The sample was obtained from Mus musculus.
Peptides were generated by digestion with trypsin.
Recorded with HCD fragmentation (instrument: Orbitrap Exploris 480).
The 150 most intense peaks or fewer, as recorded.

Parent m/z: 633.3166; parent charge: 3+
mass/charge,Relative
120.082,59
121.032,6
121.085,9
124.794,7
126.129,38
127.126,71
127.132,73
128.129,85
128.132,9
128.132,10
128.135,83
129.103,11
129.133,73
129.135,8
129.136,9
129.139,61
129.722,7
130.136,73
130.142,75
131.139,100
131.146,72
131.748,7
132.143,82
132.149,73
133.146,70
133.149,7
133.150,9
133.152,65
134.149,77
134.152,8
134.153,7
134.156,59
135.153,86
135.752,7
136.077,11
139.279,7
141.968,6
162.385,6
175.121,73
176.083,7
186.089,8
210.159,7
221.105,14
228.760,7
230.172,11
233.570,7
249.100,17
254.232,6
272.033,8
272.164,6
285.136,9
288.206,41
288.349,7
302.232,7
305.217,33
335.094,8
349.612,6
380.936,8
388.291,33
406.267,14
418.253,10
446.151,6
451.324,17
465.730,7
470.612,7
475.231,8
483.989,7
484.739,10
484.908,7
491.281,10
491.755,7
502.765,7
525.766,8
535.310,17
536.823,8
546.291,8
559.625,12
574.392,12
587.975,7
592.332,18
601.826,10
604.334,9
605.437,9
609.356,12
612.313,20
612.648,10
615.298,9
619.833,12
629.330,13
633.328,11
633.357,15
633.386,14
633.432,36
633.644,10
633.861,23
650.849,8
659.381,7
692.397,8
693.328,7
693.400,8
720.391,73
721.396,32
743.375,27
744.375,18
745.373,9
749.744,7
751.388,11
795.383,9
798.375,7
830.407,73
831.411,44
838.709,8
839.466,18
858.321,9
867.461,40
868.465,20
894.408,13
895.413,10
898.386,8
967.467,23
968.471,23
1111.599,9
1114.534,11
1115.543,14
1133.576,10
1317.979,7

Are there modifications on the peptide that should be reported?
Yes. To report: a TMTpro tag on the N-terminus and oxidation on M9.

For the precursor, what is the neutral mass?
M = (m/z − 1.00728) × 3 = 1896.928 Da.

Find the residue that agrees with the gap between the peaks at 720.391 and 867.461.
The interval measures 147.070 and matches phenylalanine (F), residue mass 147.068.

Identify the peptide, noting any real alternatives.
1. (tmtpro)-TEGQFHSNM(ox)EELR - good, 90%

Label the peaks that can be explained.
120.082 imm(F) | 121.085 imm(F) M+1 | 126.129 tag reporter | 127.126 tag reporter | 127.132 tag reporter | 128.129 tag reporter | 128.132 tag reporter | 128.132 tag reporter | 128.135 tag reporter | 129.133 tag reporter | 129.135 tag reporter | 129.136 tag reporter | 129.139 tag reporter | 130.136 tag reporter | 130.142 tag reporter | 131.139 tag reporter | 131.146 tag reporter | 132.143 tag reporter | 132.149 tag reporter | 133.146 tag reporter | 133.149 tag reporter | 133.150 tag reporter | 133.152 tag reporter | 134.149 tag reporter | 134.152 tag reporter | 134.153 tag reporter | 134.156 tag reporter | 135.153 tag reporter | 175.121 y1 | 288.206 y2 | 305.217 cleaved tag | 406.267 b1 | 502.765 b6^2 | 535.310 b2 | 546.291 y4 | 592.332 b3 | 629.330 y5-CH4SO | 692.397 a4 | 693.328 y5 | 720.391 b4 | 721.396 b4 M+1 | 743.375 y6-CH4SO | 744.375 y6-CH4SO M+1 | 745.373 y6-CH4SO M+2 | 830.407 y7-CH4SO | 831.411 y7-CH4SO M+1 | 839.466 a5 | 867.461 b5 | 868.465 b5 M+1 | 894.408 y7 | 895.413 y7 M+1 | 967.467 y8-CH4SO | 968.471 y8-CH4SO M+1 | 1114.534 y9-CH4SO | 1115.543 y9-CH4SO M+1

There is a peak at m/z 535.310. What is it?
The peak at m/z 535.310 is the ion b2, which here means the first 2 residues (TE), charge 1+.

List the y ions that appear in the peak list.
y1, y2, y4, y5 and y7.

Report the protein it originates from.
Nesprin-1 (Syne1, Q6ZWR6), residues 5039 to 5051.

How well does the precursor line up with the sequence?
The theoretical m/z is 633.3060, which gives an error of +16.8 ppm.